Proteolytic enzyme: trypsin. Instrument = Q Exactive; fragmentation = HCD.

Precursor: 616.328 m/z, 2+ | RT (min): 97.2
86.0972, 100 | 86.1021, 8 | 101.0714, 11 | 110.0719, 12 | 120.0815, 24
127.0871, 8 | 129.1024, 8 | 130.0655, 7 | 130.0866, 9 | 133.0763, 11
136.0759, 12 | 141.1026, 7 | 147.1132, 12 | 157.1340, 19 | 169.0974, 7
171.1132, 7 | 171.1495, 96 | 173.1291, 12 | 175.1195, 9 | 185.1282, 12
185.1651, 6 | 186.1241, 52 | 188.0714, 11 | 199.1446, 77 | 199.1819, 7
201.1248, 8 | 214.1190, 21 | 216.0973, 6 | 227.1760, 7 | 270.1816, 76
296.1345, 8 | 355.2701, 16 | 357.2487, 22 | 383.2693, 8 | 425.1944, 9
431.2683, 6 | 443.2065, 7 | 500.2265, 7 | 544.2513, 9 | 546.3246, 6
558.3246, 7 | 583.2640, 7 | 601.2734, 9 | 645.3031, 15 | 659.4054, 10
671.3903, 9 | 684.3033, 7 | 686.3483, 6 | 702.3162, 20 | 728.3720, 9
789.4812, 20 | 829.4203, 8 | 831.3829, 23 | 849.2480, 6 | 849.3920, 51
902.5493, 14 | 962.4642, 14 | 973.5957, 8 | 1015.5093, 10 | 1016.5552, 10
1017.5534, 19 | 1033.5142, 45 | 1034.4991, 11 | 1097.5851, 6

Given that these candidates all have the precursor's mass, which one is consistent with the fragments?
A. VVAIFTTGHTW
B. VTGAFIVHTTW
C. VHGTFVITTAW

Choice A (VVAIFTTGHTW). In terms of matched b and y ions, the counts are 10 for A, 2 for B and 0 for C.

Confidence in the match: 99%
What each peak is: y3 (443.21) | y4 (500.23) | y5 (601.27) | y6 (702.32) | y7 (849.39) | y7++ (425.19) | y9 (1033.51) | b2 (199.14) | b3 (270.18) | b4 (383.27) | y5-H2O (583.26) | y7-H2O (831.38) | y9-H2O (1015.51) | a2 (171.15) | a4 (355.27) | internal AI-CO (157.13) | internal VA (171.11) | internal AI (185.13) | internal TGH (296.13) | internal VAIF (431.27) | immonium L/I (86.10) | immonium H (110.07) | immonium F (120.08)